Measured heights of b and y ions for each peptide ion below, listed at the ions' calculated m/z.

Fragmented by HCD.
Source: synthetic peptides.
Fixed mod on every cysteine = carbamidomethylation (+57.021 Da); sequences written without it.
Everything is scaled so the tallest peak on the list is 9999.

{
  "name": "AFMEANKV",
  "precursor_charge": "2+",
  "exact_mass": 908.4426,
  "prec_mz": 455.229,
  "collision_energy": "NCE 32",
  "productMz": [118.086, 219.113, 246.181, 346.176, 350.153, 360.224, 431.261, 479.196, 560.304, 691.344, 838.413],
  "intensity": [4699, 8100, 5097, 1200, 400, 3000, 5000, 300, 7597, 9999, 700],
  "ann": ["y1", "b2", "y2", "y6++", "b3", "y3", "y4", "b4", "y5", "y6", "y7"]
}

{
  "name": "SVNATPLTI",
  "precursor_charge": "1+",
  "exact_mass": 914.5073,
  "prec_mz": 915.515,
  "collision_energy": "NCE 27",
  "productMz": [187.108, 233.150, 301.151, 346.234, 372.188, 443.286, 473.235, 544.334, 570.288, 683.372, 784.420],
  "intensity": [200, 1400, 800, 200, 1400, 9999, 1999, 1000, 200, 400, 400],
  "ann": ["b2", "y2", "b3", "y3", "b4", "y4", "b5", "y5", "b6", "b7", "b8"]
}

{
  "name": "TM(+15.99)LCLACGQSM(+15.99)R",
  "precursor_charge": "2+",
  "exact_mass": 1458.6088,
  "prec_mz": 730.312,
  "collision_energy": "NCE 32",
  "productMz": [175.119, 249.090, 322.154, 362.174, 409.186, 522.205, 537.245, 549.728, 594.266, 606.270, 635.289, 706.326, 754.297, 825.334, 938.418, 1098.449, 1211.533],
  "intensity": [800, 9999, 100, 3798, 1100, 1700, 500, 200, 2500, 400, 400, 200, 4499, 6498, 4099, 5400, 5097],
  "ann": ["y1", "b2", "y2", "b3", "y3", "b4", "y4", "y9++", "y5", "y10++", "b5", "b6", "y6", "y7", "y8", "y9", "y10"]
}

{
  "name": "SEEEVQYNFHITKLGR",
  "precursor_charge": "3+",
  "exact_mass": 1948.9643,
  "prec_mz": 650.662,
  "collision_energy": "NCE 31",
  "productMz": [175.119, 217.082, 232.140, 345.224, 346.124, 412.759, 473.319, 475.167, 486.293, 543.314, 574.235, 574.367, 624.846, 687.451, 688.875, 738.410, 802.931, 824.510, 859.923, 867.452, 971.578, 1085.621, 1248.685, 1376.743],
  "intensity": [400, 9999, 1400, 1300, 2900, 1400, 1200, 2400, 1200, 2600, 300, 4599, 7797, 3798, 6298, 9198, 5297, 3999, 200, 9799, 1800, 2600, 2099, 700],
  "ann": ["y1", "b2", "y2", "y3", "b3", "y7++", "y4", "b4", "y8++", "y9++", "b5", "y5", "y10++", "y6", "y11++", "y12++", "y13++", "y7", "b14++", "y14++", "y8", "y9", "y10", "y11"]
}

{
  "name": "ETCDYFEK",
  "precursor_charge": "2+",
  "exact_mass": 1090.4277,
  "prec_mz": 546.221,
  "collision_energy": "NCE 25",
  "productMz": [147.113, 231.098, 276.155, 423.224, 431.176, 481.700, 586.287, 669.218, 701.314, 861.345, 962.392],
  "intensity": [4299, 1300, 3899, 6601, 7900, 2600, 6000, 200, 9999, 9599, 800],
  "ann": ["y1", "b2", "y2", "y3", "y6++", "y7++", "y4", "b5", "y5", "y6", "y7"]
}

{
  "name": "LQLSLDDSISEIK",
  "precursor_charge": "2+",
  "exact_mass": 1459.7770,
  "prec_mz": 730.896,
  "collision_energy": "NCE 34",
  "productMz": [147.113, 242.150, 260.197, 355.234, 389.239, 442.266, 476.271, 589.356, 676.388, 791.415, 906.441, 1019.526, 1106.558, 1219.642],
  "intensity": [700, 9999, 1300, 900, 500, 200, 3000, 600, 1600, 1500, 2800, 1899, 4799, 5497],
  "ann": ["y1", "b2", "y2", "b3", "y3", "b4", "y4", "y5", "y6", "y7", "y8", "y9", "y10", "y11"]
}

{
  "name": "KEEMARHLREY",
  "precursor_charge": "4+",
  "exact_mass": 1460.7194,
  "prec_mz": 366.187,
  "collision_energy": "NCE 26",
  "productMz": [182.081, 290.658, 359.188, 387.187, 427.556, 437.238, 441.716, 445.215, 467.225, 472.757, 538.277, 580.309, 602.798],
  "intensity": [1111, 1111, 3332, 1111, 1111, 2221, 1111, 2221, 2778, 9999, 5556, 3332, 1666],
  "ann": ["y1", "y4++", "y5++", "b3", "b10+++", "y6++", "b7++", "y10+++", "y3", "y7++", "y8++", "y4", "y9++"]
}

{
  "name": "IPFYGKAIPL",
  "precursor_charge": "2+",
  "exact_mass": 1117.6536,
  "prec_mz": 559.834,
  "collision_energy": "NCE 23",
  "productMz": [211.144, 229.155, 342.239, 358.213, 454.766, 494.287, 503.292, 521.276, 598.392, 706.392, 761.456, 777.429, 890.513, 908.524, 1005.577],
  "intensity": [900, 6899, 100, 400, 500, 800, 9999, 200, 700, 200, 900, 1600, 5000, 1600, 700],
  "ann": ["b2", "y2", "y3", "b3", "y8++", "b9++", "y9++", "b4", "y6", "b6", "y7", "b7", "b8", "y8", "y9"]
}

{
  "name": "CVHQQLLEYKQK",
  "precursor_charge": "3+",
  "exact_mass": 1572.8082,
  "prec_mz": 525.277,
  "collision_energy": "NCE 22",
  "productMz": [147.113, 260.106, 275.171, 283.668, 327.145, 348.190, 383.687, 397.165, 403.266, 404.732, 440.229, 461.274, 504.750, 566.330, 589.332, 650.329, 653.282, 657.862, 695.372, 707.396, 714.359, 766.366, 808.456, 879.451, 921.540, 1008.493],
  "intensity": [800, 1800, 600, 1100, 2500, 800, 5000, 1000, 800, 2099, 1800, 700, 1300, 3300, 1200, 300, 3200, 9999, 7001, 400, 900, 4199, 3899, 800, 500, 1000],
  "ann": ["y1", "b2", "y2", "y4++", "b5++", "y5++", "b6++", "b3", "y3", "y6++", "b7++", "y7++", "b8++", "y4", "y9++", "b10++", "b5", "y10++", "y5", "y11++", "b11++", "b6", "y6", "b7", "y7", "b8"]
}